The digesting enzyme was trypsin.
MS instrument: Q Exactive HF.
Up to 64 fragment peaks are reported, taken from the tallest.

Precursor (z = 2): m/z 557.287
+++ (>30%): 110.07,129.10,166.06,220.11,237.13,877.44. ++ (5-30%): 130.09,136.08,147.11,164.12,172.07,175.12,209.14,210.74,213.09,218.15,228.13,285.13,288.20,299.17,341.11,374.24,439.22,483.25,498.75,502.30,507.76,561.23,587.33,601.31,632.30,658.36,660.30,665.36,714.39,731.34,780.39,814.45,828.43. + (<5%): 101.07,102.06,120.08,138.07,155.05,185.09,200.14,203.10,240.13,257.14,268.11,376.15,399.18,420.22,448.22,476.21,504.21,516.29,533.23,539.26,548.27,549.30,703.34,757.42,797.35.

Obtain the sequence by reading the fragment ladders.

Precursor m/z 557.287 at 2+ works out to 1112.559 Da neutral mass.

y series, read from the C-terminus, beginning at water plus a proton (19.018):
y1 147.11: +128.09 = K
y2 218.15: +71.04 = A
y? 374.24: +156.09 = a gap that may be R, or G + V (this step gives no order)
y? 502.30: +128.06 = a gap that may be Q, or A + G (this step gives no order)
y? 665.36: +163.06 = Y
y? 780.39: +115.03 = tentatively D
y? 877.44: +97.05 = P
Beyond the last y ion, up to the whole peptide (MH+): 236.13 = a gap that may be H + V (this step gives no order)

b series, read from the N-terminus, starting from a proton (1.007):
b2 237.13: +236.12 = a gap that may be H + V (this step gives no order)
b? 797.35: +560.22 = an unread stretch
Last b ion to MH+ minus water: 298.21 = an unread stretch

Given the precursor mass, the b ion at 797.35 and the y ion at 374.24 break bonds that are 57.02 apart: G
Given the precursor mass, the b ion at 797.35 and the y ion at 218.15 break bonds that are 99.07 apart: V

These steps get as far as <236.12>P<115.03>Y<128.06>GVAK, leaving the gaps open.

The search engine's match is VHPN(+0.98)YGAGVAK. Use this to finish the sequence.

236.12 Da is VH, whose residues add up to 236.127.
115.03 Da is N(+0.98), whose residues add up to 115.027.
128.06 Da is GA, whose residues add up to 128.059.
Total: 1112.561 Da calculated, 1112.559 Da from the precursor.

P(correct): 0.99
Identified fragments:
- Imm-H, 110.07
- y1-H2O, 129.10
- y1-NH3, 130.09
- Imm-Y, 136.08
- y1, 147.11
- int(PN(+0.98)-CO), 185.09
- y2-H2O, 200.14
- a2, 209.14
- int(PN(+0.98)), 213.09
- y2, 218.15
- int(AGV), 228.13
- b2, 237.13
- int(AGVA), 299.17
- y4, 374.24
- int(PN(+0.98)Y), 376.15
- b8^2, 399.18
- y9^2, 439.22
- y6, 502.30
- int(PN(+0.98)YGA), 504.21
- y10^2, 507.76
- parent-H2O^2, 548.27
- int(PN(+0.98)YGAG), 561.23
- y7, 665.36
- y8, 780.39
- b8, 797.35
- y9, 877.44